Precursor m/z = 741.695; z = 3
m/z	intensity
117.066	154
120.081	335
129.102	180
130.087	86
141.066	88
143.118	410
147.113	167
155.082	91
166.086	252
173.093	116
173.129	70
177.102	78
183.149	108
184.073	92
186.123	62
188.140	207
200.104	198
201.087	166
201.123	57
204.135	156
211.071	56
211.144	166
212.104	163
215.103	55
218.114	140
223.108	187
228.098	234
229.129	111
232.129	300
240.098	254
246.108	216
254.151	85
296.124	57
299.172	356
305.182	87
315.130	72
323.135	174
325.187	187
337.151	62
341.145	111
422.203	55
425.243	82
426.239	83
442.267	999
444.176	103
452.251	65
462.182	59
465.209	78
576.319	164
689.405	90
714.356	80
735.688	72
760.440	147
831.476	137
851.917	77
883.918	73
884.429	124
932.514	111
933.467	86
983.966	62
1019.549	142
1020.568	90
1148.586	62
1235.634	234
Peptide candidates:
* [Carbamidomethyl]-QATVGDINTERPGM[Oxidation]LDFTGK 30%
Observed mass: 2222.063 Da
Annotation:
117.066	154	?
120.081	335	F immonium
129.102	180	y1-H2O
130.087	86	y1-NH3
141.066	88	?
143.118	410	?
147.113	167	y1
155.082	91	?
166.086	252	?
173.093	116	?
173.129	70	?
177.102	78	?
183.149	108	?
184.073	92	?
186.123	62	y2-H2O
188.140	207	?
200.104	198	?
201.087	166	?
201.123	57	?
204.135	156	y2
211.071	56	?
211.144	166	?
212.104	163	?
215.103	55	?
218.114	140	y4-NH3^2+
223.108	187	?
228.098	234	?
229.129	111	a2
232.129	300	?
240.098	254	b2-NH3
246.108	216	?
254.151	85	?
296.124	57	?
299.172	356	?
305.182	87	y3
315.130	72	?
323.135	174	?
325.187	187	?
337.151	62	?
341.145	111	b3-NH3
422.203	55	?
425.243	82	?
426.239	83	?
442.267	999	?
444.176	103	?
452.251	65	y4
462.182	59	?
465.209	78	?
576.319	164	?
689.405	90	?
714.356	80	?
735.688	72	precursor-H2O^3+
760.440	147	?
831.476	137	?
851.917	77	?
883.918	73	y16^2+
884.429	124	y8
932.514	111	?
933.467	86	y17^2+
983.966	62	y18^2+
1019.549	142	?
1020.568	90	?
1148.586	62	?
1235.634	234	?

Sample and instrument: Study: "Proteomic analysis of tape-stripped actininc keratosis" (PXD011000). Sample organism: Homo sapiens. Recorded for this sample: material: skin stratum corneum (tape strip); clinical group: normal skin. Enzymatic digestion was performed using trypsin. The peptide ions were fragmented by HCD; the mass spectrometer was Q Exactive.